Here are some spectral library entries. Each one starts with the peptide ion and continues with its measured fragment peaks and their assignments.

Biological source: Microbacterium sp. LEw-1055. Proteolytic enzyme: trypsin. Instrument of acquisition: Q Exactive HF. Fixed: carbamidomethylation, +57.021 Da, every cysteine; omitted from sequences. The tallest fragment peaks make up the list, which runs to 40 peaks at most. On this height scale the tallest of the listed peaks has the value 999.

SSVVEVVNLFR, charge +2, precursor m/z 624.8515
-----
  975.562 499 (y8)
  876.490 693 (y7)
  747.451 409 (y6)
  648.385 213 (y5)
  549.315 133 (y4)
  302.693 142
  274.138 483 (b3)
  256.129 999 (b3-H2O)
  239.094 160
  229.119 204 (int(VE))
  201.123 127 (int(VE-CO))
  175.119 385 (y1)
  175.072 114 (b2)
  171.149 224
  157.061 124 (b2-H2O)
-----
Probability: 99%